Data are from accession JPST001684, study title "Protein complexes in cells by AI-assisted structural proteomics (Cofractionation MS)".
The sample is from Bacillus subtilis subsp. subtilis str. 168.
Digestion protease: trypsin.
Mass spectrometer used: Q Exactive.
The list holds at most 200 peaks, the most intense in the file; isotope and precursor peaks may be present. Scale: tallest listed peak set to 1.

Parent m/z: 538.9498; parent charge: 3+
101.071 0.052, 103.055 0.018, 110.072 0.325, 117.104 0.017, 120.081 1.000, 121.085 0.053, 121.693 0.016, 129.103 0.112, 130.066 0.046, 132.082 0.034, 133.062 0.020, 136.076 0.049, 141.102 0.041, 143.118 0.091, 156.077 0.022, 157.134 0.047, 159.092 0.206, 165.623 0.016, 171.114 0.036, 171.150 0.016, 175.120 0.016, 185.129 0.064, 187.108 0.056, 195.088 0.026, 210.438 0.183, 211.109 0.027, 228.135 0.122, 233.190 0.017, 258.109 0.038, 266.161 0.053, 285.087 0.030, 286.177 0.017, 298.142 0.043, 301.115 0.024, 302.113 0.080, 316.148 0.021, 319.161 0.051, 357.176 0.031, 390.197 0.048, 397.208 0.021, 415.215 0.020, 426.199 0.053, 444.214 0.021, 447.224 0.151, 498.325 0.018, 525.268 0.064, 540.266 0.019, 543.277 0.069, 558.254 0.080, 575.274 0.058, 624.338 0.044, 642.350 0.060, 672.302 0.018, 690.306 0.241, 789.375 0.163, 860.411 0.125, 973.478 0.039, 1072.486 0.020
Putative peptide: VQESVVLAVDQGAGDK
P(correct): 99%
Elemental formula: C68H115N19O26 | Error: +0.9 ppm | Explained intensity: 39% | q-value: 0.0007 | Protein: Surfactin synthase subunit 1 (srfAA, P27206) | Position in protein: 1927-1942 | Organism: Bacillus subtilis | Neutral mass: 1613.828 Da | Residues whose order the peaks leave open: V1-Q2, G14-K16
Peak assignments: 319.16 y3, 390.20 y4, 447.22 y5, 575.27 y6, 690.31 y7, 789.38 y8, 860.41 y9, 973.48 y10, 228.14 b2, 357.18 b3, 444.21 b4, 543.28 b5, 642.35 b6, 129.10 y1-H2O, 558.25 y6-NH3, 672.30 y7-H2O, 211.11 b2-NH3, 426.20 b4-H2O, 525.27 b5-H2O, 624.34 b6-H2O, 286.18 internal SVV, 298.14 internal ESV-H2O, 301.12 internal DQG, 316.15 internal ESV, 101.07 immonium Q